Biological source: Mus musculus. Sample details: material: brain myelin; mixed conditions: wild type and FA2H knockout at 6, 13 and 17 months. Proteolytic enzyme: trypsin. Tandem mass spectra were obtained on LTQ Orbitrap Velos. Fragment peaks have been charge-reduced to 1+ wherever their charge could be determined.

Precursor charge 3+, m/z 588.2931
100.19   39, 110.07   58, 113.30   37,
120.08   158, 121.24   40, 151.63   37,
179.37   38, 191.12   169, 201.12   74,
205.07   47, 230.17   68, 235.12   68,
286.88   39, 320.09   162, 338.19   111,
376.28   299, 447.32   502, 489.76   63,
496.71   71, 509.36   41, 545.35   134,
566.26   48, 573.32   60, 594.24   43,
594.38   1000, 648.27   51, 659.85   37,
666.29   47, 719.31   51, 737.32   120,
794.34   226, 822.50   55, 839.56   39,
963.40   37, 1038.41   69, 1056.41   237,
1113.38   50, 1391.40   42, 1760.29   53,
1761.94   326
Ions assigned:
376.28 → y1
447.32 → y2
594.38 → y3
822.50 → y5
235.12 → b2
666.29 → b6
737.32 → b7
794.34 → b8
1056.41 → b10
648.27 → b6-18
719.31 → b7-18
1038.41 → b10-18
205.07 → int(GM[+15.9949])
320.09 → int(GM[+15.9949]D)
110.07 → imm(H)
120.08 → imm(F)
230.17 → cleaved tag
Candidate peptides:
1. HPESNTAGM[+15.9949]DIFAK[+229.1629]	very high, 99%
Mods: oxidation on M9 and a TMT 6/10/11-plex tag on K14
Calculated mass: 1761.8559 Da
Explained intensity: 66%
Bond coverage: 9 of 13
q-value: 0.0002
Protein: Chloride intracellular channel protein 4 (Clic4, Q9QYB1)
Species: Mus musculus
Neutral mass: 1761.857 Da
Order not shown by the fragments: H1-P2, E3-T6